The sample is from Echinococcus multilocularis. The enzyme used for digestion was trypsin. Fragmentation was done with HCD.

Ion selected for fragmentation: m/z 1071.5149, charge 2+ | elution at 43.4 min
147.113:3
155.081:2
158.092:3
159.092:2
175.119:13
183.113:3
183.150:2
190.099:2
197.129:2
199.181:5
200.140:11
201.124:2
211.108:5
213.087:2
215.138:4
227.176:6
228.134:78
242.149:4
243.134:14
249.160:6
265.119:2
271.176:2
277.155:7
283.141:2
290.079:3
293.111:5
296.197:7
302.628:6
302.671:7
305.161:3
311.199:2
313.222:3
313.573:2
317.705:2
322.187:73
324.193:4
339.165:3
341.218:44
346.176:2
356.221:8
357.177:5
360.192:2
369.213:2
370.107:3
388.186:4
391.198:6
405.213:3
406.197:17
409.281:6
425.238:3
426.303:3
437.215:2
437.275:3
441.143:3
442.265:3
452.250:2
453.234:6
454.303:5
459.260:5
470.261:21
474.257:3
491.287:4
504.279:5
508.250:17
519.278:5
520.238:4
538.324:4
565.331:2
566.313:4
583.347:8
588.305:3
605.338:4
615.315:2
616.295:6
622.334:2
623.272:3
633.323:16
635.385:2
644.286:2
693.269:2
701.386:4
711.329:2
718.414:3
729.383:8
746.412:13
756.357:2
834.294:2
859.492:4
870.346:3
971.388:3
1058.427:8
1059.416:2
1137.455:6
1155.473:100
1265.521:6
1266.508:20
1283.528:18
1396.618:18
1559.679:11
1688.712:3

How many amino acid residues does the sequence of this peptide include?
Peptide length = 18 residues.

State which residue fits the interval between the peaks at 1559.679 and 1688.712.
The interval measures 129.033 and matches glutamate (E), residue mass 129.043.

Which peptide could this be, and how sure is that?
INILEYIQPSTC(+57.02)SDADFR
Probability: 99%

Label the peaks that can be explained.
y1-NH3 158.092
y1 175.119
int. IL-CO 199.181
a2 200.140
b2-NH3 211.108
int. LE-CO 215.138
int. IL 227.176
b2 228.134
int. IQ 242.149
int. LE 243.134
int. YI-CO 249.160
int. EY-CO 265.119
int. YI 277.155
int. EY 293.111
y2-NH3 305.161
a3 313.222
y2 322.187
b3-NH3 324.193
b3 341.218
int. ILE 356.221
int. LEY-H2O 388.186
int. YIQ 405.213
int. LEY 406.197
y3 437.215
b4-NH3 437.275
b4 454.303
int. NILE 470.261
y4 508.250
int. ILEY 519.278
b5-H2O 565.331
b5-NH3 566.313
b5 583.347
y5 623.272
a6 718.414
b6-NH3 729.383
b6 746.412
b7 859.492
y7 870.346
y8 971.388
y9 1058.427
y10-H2O 1137.455
y10 1155.473
y11-H2O 1265.521
y11-NH3 1266.508
y11 1283.528
y12 1396.618
y13 1559.679
y14 1688.712

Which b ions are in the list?
b2, b3, b4, b5, b6 and b7.

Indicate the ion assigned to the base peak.
The peak at m/z 1155.473 is y10: the last 10 residues (PSTCSDADFR), charge 1+.

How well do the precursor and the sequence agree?
m/z (calc) = 1071.5122; error = +2.5 ppm.